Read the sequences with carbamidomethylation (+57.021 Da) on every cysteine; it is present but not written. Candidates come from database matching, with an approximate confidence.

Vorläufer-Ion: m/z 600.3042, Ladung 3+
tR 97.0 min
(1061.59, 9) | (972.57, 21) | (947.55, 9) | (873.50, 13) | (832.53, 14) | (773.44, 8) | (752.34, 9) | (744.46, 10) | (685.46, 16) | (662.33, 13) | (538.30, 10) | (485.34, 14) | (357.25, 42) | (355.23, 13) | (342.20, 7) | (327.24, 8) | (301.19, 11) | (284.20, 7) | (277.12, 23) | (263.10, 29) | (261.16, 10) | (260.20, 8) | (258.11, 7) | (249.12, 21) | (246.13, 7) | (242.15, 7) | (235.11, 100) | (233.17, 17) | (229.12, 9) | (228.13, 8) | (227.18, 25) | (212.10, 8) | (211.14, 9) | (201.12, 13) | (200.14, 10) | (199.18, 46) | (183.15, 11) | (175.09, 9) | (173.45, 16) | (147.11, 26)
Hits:
1) DFFEAGANDFSIKPIK, probability 0.99
Theoretical neutral mass: 1797.8938 Da
Mass error: -1.7 ppm
Protein match: Response regulator receiver domain protein (HMPREF0397_1619, D5REI4)
Precursor neutral mass: 1797.891 Da
Order taken from the database: D1-F2, F3-A7, S11-I12
Ions assigned: y1 = 147.11, int(PI-28) = 183.15, int(SI) = 201.12, int(PI) = 211.14, a2 = 235.11, int(FE-28) = 249.12, int(EAG) = 258.11, y2 = 260.20, b2 = 263.10, int(FE) = 277.12, y3 = 357.25, y4 = 485.34, y6 = 685.46, y7 = 832.53, y8 = 947.55, y9 = 1061.59

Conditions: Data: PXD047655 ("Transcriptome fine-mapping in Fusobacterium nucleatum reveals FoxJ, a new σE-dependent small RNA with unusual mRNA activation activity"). Sample organism: Fusobacterium nucleatum subsp. nucleatum ATCC 23726. Gel band excision with in-gel trypsin digestion, or reduction/alkylation, acetone precipitation, Lys-C/trypsin digestion of total protein; nanoLC-MS/MS on Orbitrap Fusion ETD with EASY-nLC 1000; MaxQuant label-free quantification. Cleaved with trypsin. Fragmentation was carried out by HCD, with Orbitrap Fusion as the instrument.